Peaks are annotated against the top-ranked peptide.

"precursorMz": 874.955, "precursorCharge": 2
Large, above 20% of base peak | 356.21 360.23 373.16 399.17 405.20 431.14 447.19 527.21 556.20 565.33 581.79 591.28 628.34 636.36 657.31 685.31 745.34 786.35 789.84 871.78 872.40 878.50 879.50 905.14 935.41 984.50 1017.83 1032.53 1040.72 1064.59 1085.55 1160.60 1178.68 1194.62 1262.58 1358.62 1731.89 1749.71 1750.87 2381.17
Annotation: 565.33 -> y5 | 636.36 -> y6 +A | 878.50 -> y8 +LE | 1064.59 -> y10 +SV | 685.31 -> b6 | 984.50 -> b9 +SVL
Top hit: LNDNDISVLEATGIFK - high
Explained intensity: 17%
Backbone bonds with an ion: 5 of 15
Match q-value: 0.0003
Taxon: Mus musculus
Precursor neutral mass: 1747.895 Da
Residues the ladder does not order: L1-I6, S7-V8, T12-K16

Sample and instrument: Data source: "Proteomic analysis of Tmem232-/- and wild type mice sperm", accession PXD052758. In terms of species, the sample is from Mus musculus. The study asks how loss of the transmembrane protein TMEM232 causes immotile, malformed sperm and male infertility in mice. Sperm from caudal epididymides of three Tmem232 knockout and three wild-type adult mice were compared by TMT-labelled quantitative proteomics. Conditions of this sample: material: sperm from caudal epididymis; time: 8 weeks old; multiplexed genotypes: Tmem232 knockout and wild type. The sample was digested using trypsin. Note that the instrument was timsTOF Pro. Processing: isotope clusters collapsed and converted to charge 1; other peaks left as measured.